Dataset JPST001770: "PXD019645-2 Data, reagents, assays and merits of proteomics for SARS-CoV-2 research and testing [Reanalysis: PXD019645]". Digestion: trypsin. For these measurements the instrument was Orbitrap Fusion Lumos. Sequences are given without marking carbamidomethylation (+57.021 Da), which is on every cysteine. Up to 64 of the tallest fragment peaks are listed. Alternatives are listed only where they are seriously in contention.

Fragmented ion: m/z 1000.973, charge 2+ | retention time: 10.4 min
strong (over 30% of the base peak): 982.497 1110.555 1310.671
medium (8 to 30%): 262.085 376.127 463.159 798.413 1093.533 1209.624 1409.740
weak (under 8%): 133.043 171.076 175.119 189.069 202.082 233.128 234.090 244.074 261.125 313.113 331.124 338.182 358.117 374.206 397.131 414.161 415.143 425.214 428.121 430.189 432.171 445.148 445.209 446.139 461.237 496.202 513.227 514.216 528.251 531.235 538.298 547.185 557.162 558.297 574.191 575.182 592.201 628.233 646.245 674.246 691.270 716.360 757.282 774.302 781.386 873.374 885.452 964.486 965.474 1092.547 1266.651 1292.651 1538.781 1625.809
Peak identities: y1 at 175.119, y2 at 338.182, y3 at 425.214, y4 at 538.298, y6 at 798.413, y7 at 885.452, y8 at 982.497, y9 at 1110.555, y10 at 1209.624, y11 at 1310.671, y12 at 1409.740, y13 at 1538.781, y14 at 1625.809, b2 at 262.085, b3 at 376.127, b4 at 463.159, b5 at 592.201, b6 at 691.270, y6-NH3 at 781.386, y8-H2O at 964.486, y8-NH3 at 965.474, y9-H2O at 1092.547, y9-NH3 at 1093.533, y11-H2O at 1292.651, b2-H2O at 244.074, b3-H2O at 358.117, b4-H2O at 445.148, b5-H2O at 574.191, b6-NH3 at 674.246, b7-H2O at 774.302, b8-H2O at 873.374, a1 at 133.043, a2 at 234.090, internal NS at 202.082, internal PY-CO at 233.128, internal PY at 261.125, internal NSE-H2O at 313.113, internal NSE at 331.124, internal PYL at 374.206, internal TNSE at 432.171, internal PSPY at 445.209, internal SPYL at 461.237
Assignment: CTNSEVTVQPSPYLSYR
Certainty: firm, 99%
Next best: n/a
Monoisotopic mass: 1999.9309 Da; Cleavages seen: 14 of 16; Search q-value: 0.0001; Precursor neutral mass: 1999.931 Da; Order not fixed by the main ion series: C1-T2, P12-Y13